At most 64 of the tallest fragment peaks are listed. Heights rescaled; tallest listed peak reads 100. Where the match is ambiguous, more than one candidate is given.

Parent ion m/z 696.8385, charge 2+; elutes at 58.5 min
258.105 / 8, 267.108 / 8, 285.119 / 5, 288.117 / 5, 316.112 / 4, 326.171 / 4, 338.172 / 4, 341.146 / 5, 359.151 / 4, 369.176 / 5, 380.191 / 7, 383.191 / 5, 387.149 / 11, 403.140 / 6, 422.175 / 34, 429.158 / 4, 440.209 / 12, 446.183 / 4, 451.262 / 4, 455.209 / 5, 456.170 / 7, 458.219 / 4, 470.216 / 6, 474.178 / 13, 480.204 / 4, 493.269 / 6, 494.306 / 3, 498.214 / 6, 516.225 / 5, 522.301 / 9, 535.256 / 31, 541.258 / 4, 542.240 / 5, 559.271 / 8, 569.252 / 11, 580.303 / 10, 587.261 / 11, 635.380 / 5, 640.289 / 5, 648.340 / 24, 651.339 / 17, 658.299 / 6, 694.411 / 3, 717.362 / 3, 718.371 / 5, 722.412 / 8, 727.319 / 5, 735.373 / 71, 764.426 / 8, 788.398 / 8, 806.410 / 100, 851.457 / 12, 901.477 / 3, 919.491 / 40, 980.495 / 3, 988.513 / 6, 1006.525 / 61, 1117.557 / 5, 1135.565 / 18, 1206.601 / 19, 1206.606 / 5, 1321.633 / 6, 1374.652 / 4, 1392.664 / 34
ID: ADAESLASLLHEH, secure, 99%
Elemental formula: C59H93N17O22 | Calculated monoisotopic mass: 1391.6681 Da | Backbone bonds with an ion: 11 of 12 | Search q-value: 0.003 | From protein: NACHT, LRR and PYD domains-containing protein 5 (NLRP5, Q647I9) | Organism: Bos taurus | Neutral mass: 1391.662 Da | Cleavage: one end was not made by the enzyme | Order not fixed by the main ion series: E12-H13
Peak assignments:
258.105 / 8 b3, 267.108 / 8 y2-H2O, 285.119 / 5 y2, 288.117 / 5 int AES, 316.112 / 4 int DAE, 326.171 / 4 n/a, 338.172 / 4 n/a, 341.146 / 5 n/a, 359.151 / 4 a4, 369.176 / 5 n/a, 380.191 / 7 int LHE, 383.191 / 5 n/a, 387.149 / 11 b4, 403.140 / 6 int DAES, 422.175 / 34 y3, 429.158 / 4 n/a, 440.209 / 12 n/a, 446.183 / 4 a5, 451.262 / 4 int SLLH, 455.209 / 5 n/a, 456.170 / 7 b5-H2O, 458.219 / 4 n/a, 470.216 / 6 n/a, 474.178 / 13 b5, 480.204 / 4 n/a, 493.269 / 6 int LLHE, 494.306 / 3 n/a, 498.214 / 6 n/a, 516.225 / 5 n/a, 522.301 / 9 n/a, 535.256 / 31 y4, 541.258 / 4 n/a, 542.240 / 5 n/a, 559.271 / 8 a6, 569.252 / 11 b6-H2O, 580.303 / 10 n/a, 587.261 / 11 b6, 635.380 / 5 n/a, 640.289 / 5 b7-H2O, 648.340 / 24 y5, 651.339 / 17 n/a, 658.299 / 6 b7, 694.411 / 3 n/a, 717.362 / 3 y6-H2O, 718.371 / 5 n/a, 722.412 / 8 n/a, 727.319 / 5 b8-H2O, 735.373 / 71 y6, 764.426 / 8 n/a, 788.398 / 8 y7-H2O, 806.410 / 100 y7, 851.457 / 12 n/a, 901.477 / 3 y8-H2O, 919.491 / 40 y8, 980.495 / 3 n/a, 988.513 / 6 y9-H2O, 1006.525 / 61 y9, 1117.557 / 5 y10-H2O, 1135.565 / 18 y10, 1206.601 / 19 n/a, 1206.606 / 5 y11, 1321.633 / 6 y12, 1374.652 / 4 n/a, 1392.664 / 34 p

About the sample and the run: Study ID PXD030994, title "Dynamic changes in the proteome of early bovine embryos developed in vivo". Material from Bos taurus was analysed. The sample: strain: Holstein (donor dams); material: pooled embryos; setting: developed in vivo; time: blastocyst. Cleaved with trypsin. Spectrometer: timsTOF Pro.